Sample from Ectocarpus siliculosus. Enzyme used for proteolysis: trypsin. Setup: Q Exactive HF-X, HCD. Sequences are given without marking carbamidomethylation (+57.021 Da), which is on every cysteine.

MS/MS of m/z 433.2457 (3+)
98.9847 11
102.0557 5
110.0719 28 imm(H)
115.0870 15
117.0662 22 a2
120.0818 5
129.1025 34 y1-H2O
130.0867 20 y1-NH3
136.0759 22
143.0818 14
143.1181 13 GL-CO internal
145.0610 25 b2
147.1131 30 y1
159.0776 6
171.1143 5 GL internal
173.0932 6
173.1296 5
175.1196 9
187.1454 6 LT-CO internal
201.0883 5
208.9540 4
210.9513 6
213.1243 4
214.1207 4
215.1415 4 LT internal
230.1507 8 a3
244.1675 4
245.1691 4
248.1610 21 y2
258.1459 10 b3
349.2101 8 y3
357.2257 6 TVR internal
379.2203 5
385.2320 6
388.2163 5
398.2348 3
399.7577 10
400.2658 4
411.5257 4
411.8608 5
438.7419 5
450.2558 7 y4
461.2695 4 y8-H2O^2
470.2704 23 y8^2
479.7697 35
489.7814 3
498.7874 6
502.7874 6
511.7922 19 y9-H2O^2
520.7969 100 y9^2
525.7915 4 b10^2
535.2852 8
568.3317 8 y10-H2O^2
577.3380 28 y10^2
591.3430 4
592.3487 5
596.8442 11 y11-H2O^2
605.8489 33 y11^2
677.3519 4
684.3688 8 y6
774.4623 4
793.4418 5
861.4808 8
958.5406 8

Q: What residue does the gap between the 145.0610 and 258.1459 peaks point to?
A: A residue mass of 113.0841, that of leucine or isoleucine (L/I), matches the observed gap of 113.0849.

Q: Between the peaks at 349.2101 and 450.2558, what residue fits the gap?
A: The spacing of 101.0457 matches threonine (T), whose residue mass is 101.0477.

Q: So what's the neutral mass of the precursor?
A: 1296.715 Da, calculated as (m/z − 1.00728) × 3.

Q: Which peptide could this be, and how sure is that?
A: SGLTVRPHTTTK, probability 99%